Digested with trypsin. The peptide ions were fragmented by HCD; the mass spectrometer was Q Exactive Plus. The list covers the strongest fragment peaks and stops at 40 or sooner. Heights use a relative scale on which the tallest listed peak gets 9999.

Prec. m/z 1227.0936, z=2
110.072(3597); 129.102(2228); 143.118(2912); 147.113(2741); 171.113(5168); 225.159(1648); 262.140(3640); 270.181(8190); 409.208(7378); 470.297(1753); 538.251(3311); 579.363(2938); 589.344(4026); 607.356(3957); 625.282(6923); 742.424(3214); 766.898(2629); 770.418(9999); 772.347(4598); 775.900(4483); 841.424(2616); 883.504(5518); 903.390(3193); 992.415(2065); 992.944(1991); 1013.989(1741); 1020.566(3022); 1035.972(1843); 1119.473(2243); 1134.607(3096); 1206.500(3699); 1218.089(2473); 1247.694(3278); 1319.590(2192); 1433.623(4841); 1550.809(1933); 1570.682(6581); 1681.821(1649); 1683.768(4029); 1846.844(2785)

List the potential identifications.
* AVVLSHYIHNLSSEMFSEFDK | confident

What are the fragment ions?
110.072 -> imm(H) | 129.102 -> y1-18 | 143.118 -> a2 | 147.113 -> y1 | 171.113 -> b2 | 262.140 -> y2 | 270.181 -> b3 | 409.208 -> y3 | 470.297 -> b5 | 538.251 -> y4 | 579.363 -> a6 | 589.344 -> b6-18 | 607.356 -> b6 | 625.282 -> y5 | 742.424 -> a7 | 766.898 -> b14-18^2 | 770.418 -> b7 | 772.347 -> y6 | 775.900 -> b14^2 | 841.424 -> b15^2 | 883.504 -> b8 | 903.390 -> y7 | 1013.989 -> b18-18^2 | 1020.566 -> b9 | 1035.972 -> y17^2 | 1119.473 -> y9 | 1134.607 -> b10 | 1206.500 -> y10 | 1218.089 -> p-18^2 | 1247.694 -> b11 | 1319.590 -> y11 | 1433.623 -> y12 | 1550.809 -> b14 | 1570.682 -> y13 | 1681.821 -> b15 | 1683.768 -> y14 | 1846.844 -> y15

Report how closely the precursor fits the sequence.
From the calculated m/z, 1227.0939, an error of -0.3 ppm follows.

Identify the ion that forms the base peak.
At m/z 770.418: b7, corresponding to the first 7 residues (AVVLSHY), charge 1+.